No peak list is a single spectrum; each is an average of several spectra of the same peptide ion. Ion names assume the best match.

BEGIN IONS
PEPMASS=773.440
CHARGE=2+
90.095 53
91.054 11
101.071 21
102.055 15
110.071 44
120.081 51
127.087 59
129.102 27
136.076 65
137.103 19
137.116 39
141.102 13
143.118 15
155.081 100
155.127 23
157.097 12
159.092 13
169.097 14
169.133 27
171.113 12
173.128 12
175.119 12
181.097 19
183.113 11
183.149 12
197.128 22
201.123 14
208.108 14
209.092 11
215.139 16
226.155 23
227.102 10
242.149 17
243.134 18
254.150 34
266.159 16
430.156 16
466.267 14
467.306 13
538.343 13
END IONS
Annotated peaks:
155.127	y1 +K(+8.01)
467.306	y4 +ALQ
538.343	y5 +A
155.081	b2 +GP
254.150	b3 +V
137.116	y1-18
266.159	y2-17
127.087	a2
226.155	a3
430.156	internal DENA
101.071	Q immonium
102.055	E immonium
Rank 1: GPVVDENALIAALQK(+8.01) (confidence 90%)
Modifications: a heavy SILAC label on K15; Molecular formula: C62[13C]6H116N16[15N]2O22; Intensity explained: 39%; Bonds covered: 5 of 14; From protein: Glyoxylate/hydroxypyruvate reductase B (ghrB, P37666); Location: 238-252; Species: Escherichia coli; Residues the ladder does not order: G1-P2, V4-I10, A12-Q14

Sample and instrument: Species sampled: Escherichia coli. Fragmentation used: HCD.